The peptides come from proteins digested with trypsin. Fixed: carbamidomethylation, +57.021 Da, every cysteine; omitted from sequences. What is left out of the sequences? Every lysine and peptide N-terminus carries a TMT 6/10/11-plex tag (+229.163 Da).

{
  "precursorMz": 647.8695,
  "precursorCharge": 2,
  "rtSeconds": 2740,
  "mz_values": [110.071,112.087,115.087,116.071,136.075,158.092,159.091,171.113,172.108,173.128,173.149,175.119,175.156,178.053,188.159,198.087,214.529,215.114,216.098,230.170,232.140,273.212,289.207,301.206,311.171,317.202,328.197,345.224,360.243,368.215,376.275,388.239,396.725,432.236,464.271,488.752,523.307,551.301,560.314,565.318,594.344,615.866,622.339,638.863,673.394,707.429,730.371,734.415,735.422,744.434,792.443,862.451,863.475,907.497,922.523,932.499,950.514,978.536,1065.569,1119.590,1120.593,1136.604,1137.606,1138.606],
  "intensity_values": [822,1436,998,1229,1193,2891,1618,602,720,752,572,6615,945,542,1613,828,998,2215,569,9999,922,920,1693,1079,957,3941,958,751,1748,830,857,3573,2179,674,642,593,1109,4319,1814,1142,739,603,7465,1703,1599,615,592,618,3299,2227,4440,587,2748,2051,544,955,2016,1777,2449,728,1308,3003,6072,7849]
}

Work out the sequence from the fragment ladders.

The precursor's neutral mass is 1293.724 Da, given m/z 647.8695 and charge 2+.

Take water plus a proton (19.018) as the start and read the y series from the C-terminus:
y1 175.119: +156.101 = R
y2 232.140: +57.021 = G
y3 345.224: +113.084 = L/I
y(n) 560.314: +215.090 = tentatively N + T, or Q + S, order unknown
y(n) 673.394: +113.080 = L/I
y(n) 744.434: +71.040 = A
y(n) 907.497: +163.063 = Y
y(n) 978.536: +71.039 = A
Interval from the last y ion to the full peptide (MH+): 316.20 = S with the terminal +229.16

The b series is read from the N-terminus and starts from a proton (1.007):
b1 317.202: +316.195 = S with the terminal +229.16
b2 388.239: +71.037 = A
b3 551.301: +163.062 = Y
b4 622.339: +71.038 = A
b5 735.422: +113.083 = L/I
b6 792.443: +57.021 = G
b7 863.475: +71.032 = A
b8 950.514: +87.039 = S
Taking water and the last b ion from MH+ leaves 326.21 = a stretch of undetermined residues

Calculated mass 1293.724 Da; matched peptide SAYALGASLGR. The steps do not tell L from I, so the letters chosen there are not shown by the ladders.

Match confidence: very high
Marked peaks:
112.087,immonium R-NH3
136.075,immonium Y
158.092,y1-NH3
171.113,int. LG
175.119,y1
198.087,int. GAS-H2O
215.114,y2-NH3
216.098,int. GAS
230.170,cleaved tag
232.140,y2
289.207,a1
317.202,b1
328.197,y3-NH3
345.224,y3
360.243,a2
388.239,b2
523.307,a3
551.301,b3
560.314,y6
594.344,a4
622.339,b4
638.863,parent-H2O(2+)
673.394,y7
707.429,a5
735.422,b5
744.434,y8
792.443,b6
863.475,b7
907.497,y9
922.523,a8
932.499,b8-H2O
950.514,b8
978.536,y10